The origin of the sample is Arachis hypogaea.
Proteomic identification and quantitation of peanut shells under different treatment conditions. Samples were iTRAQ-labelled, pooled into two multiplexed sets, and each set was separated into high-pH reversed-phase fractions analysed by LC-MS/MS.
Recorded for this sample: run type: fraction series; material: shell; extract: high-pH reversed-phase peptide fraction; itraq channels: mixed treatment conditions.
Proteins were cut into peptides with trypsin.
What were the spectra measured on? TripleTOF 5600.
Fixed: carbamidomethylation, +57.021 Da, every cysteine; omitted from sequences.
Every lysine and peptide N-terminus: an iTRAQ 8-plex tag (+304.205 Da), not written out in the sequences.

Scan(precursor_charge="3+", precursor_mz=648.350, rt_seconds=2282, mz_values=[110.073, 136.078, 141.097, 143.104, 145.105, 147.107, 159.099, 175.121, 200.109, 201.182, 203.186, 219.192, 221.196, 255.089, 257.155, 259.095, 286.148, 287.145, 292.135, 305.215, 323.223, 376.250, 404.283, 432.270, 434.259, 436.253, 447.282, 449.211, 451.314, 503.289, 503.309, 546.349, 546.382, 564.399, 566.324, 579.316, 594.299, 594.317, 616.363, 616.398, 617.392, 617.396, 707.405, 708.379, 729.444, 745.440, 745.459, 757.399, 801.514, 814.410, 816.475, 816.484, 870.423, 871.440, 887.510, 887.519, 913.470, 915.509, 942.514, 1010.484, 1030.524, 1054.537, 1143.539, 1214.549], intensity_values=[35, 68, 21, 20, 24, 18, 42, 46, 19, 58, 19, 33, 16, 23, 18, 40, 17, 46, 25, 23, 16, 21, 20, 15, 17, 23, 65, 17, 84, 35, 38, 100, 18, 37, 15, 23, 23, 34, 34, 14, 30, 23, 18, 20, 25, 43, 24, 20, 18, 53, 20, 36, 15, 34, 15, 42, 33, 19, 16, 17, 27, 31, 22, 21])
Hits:
1. MSAYGVDDALLASAVR (90%)
Modifications: only the fixed ones
Elemental formula: C77[13C]7H139N22[15N]O27S
Monoisotopic mass: 1942.0137 Da
Taxon: Arachis hypogaea
Precursor neutral mass: 1942.028 Da
Fragment matches: 175.12 [y1], 503.29 [y5], 915.51 [y9], 436.25 [b1], 594.32 [b3], 757.40 [b4], 814.41 [b5], 913.47 [b6], 1143.54 [b8], 1214.55 [b9], 1010.48 [b7-H2O], 566.32 [a3], 136.08 [immonium Y]